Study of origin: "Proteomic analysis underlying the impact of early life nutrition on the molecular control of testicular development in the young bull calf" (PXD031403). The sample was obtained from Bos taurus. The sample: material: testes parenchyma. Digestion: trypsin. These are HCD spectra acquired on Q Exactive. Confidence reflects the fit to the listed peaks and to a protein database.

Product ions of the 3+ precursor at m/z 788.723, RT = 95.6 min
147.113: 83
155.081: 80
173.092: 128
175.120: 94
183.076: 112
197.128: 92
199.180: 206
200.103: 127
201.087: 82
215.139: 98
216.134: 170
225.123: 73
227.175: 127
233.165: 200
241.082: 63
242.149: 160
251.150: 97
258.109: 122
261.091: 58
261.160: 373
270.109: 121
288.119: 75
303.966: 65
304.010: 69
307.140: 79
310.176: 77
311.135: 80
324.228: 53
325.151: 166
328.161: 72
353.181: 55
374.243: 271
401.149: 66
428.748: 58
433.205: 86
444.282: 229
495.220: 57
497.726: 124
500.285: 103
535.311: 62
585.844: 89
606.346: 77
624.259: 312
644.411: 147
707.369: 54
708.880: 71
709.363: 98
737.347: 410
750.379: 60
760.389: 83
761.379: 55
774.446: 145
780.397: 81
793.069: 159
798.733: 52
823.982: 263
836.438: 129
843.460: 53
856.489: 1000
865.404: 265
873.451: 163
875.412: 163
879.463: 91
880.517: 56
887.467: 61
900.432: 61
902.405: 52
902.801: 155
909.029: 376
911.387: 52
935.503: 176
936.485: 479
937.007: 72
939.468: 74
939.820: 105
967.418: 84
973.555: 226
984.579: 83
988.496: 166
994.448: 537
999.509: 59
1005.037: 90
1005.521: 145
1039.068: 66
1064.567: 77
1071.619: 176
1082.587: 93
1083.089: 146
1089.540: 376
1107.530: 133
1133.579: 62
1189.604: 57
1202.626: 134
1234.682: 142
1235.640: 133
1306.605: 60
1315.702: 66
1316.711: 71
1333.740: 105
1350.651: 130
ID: HQDFFGLFHHVVLGDDPEVR [high]
Formula: C109H154N30O30; Monoisotopic mass: 2363.1447 Da; Intensity explained: 5%; Backbone bonds with an ion: 6 of 19; Precursor neutral mass: 2363.147 Da; Order not fixed by the main ion series: H1-L7, F8-H9, H10-V11, L13-D16, P17-V19
Peak identities:
y1 175.120
y4 500.285
y13^2 760.389
b13-H2O^2 780.397
y15-H2O^2 836.438
y8 900.432
y9 999.509
y11 1235.640
Likely co-fragmented peptide: IFLITLDNSDPSLK/2 at m/z 788.43, with y1 147.113, b2 261.160, b3 374.243, y4 444.282, y8 875.412, y9 988.496, y10 1089.540, y11 1202.626